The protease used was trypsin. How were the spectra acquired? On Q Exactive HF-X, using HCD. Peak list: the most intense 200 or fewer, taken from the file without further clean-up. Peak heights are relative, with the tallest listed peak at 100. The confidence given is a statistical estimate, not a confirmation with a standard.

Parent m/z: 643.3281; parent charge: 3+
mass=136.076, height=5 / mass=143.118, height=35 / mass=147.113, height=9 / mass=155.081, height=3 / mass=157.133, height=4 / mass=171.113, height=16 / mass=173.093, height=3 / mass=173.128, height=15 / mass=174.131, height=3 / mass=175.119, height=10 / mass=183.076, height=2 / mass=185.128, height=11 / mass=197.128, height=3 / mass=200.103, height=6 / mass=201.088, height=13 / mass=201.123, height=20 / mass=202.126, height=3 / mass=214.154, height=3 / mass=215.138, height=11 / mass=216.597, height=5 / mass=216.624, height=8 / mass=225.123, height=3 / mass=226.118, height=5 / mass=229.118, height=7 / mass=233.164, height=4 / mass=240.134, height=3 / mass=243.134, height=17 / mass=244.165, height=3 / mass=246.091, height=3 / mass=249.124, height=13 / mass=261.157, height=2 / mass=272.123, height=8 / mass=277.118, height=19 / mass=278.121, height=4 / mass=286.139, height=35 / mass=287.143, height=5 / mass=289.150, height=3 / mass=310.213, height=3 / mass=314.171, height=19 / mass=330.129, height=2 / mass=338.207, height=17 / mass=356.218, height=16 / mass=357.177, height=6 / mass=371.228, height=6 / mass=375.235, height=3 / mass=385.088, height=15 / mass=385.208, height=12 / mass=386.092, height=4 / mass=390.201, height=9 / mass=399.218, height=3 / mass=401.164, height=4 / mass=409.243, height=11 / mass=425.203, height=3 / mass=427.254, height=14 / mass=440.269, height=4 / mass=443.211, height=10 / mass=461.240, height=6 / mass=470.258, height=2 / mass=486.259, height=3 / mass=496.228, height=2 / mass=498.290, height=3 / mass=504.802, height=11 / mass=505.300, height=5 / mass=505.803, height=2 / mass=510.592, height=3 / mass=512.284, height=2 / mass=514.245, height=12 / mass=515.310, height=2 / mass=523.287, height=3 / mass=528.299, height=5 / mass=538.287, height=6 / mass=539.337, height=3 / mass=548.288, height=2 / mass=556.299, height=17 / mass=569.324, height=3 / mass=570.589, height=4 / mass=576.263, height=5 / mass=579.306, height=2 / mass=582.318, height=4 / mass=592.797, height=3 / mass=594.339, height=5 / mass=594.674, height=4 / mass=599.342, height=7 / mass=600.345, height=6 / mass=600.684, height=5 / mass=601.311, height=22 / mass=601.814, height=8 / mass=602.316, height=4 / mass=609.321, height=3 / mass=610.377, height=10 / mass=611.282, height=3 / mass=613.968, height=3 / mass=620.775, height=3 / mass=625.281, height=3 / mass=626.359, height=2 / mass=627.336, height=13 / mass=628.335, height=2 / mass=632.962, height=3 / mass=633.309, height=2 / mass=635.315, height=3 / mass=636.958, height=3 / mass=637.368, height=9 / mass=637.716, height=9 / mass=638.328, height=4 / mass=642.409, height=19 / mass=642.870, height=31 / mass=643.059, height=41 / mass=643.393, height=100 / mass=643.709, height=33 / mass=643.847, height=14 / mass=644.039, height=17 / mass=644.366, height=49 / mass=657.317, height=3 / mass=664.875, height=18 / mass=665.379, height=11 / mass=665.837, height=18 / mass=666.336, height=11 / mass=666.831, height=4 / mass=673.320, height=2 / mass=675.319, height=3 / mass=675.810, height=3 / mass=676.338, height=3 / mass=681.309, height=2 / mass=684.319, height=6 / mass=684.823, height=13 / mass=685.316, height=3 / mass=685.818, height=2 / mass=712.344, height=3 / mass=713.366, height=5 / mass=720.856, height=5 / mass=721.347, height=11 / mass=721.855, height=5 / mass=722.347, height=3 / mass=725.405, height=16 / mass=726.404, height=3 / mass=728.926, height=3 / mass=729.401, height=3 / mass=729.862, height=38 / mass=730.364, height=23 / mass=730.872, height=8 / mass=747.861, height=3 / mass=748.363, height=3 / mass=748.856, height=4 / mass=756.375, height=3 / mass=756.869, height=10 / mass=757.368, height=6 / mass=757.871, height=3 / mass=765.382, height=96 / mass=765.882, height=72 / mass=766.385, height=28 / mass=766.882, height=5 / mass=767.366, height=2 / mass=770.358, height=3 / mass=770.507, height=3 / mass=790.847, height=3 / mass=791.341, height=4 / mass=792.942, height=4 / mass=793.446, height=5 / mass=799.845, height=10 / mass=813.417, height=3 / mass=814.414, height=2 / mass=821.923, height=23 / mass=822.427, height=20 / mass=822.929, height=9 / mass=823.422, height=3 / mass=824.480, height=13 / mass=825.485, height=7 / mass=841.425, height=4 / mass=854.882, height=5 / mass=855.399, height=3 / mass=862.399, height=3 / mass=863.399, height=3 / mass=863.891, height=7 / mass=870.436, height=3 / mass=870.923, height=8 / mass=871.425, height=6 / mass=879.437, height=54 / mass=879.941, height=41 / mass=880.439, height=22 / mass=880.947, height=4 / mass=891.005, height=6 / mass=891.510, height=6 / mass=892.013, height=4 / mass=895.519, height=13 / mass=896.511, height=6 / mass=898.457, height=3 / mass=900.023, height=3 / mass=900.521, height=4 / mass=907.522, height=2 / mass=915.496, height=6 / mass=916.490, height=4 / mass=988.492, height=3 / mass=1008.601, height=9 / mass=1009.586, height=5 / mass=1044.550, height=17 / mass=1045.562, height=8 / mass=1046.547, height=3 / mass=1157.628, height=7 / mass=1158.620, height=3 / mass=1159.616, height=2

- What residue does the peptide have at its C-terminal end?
  Residue: arginine (R).

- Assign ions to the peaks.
  143.118 [a2], 171.113 [b2], 175.119 [y1], 286.139 [b3], 287.143 [b3 M+1], 375.235 [y3], 470.258 [b5], 548.288 [y14^3+], 592.797 [y10-NH3^2+], 601.311 [y10^2+], 601.814 [y10^2+ M+1], 602.316 [y10^2+ M+2], 657.317 [y11-NH3^2+], 665.837 [y11^2+], 666.336 [y11^2+ M+1], 713.366 [y6], 720.856 [y12-H2O^2+], 721.347 [y12-NH3^2+], 721.855 [y12-NH3^2+ M+1], 729.862 [y12^2+], 730.364 [y12^2+ M+1], 730.872 [y12^2+ M+2], 756.375 [y13-H2O^2+], 756.869 [y13-NH3^2+], 757.368 [y13-NH3^2+ M+1], 757.871 [y13-NH3^2+ M+2], 765.382 [y13^2+], 765.882 [y13^2+ M+1], 766.385 [y13^2+ M+2], 766.882 [y13^2+ M+3], 813.417 [y14-NH3^2+], 821.923 [y14^2+], 822.427 [y14^2+ M+1], 822.929 [y14^2+ M+2], 841.425 [y7], 870.436 [y15-H2O^2+], 870.923 [y15-NH3^2+], 871.425 [y15-NH3^2+ M+1], 879.437 [y15^2+], 879.941 [y15^2+ M+1], 880.439 [y15^2+ M+2], 880.947 [y15^2+ M+3], 988.492 [y8]

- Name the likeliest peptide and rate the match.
  1) GLDIAQEGRFQNSHSLR (very high, 99%)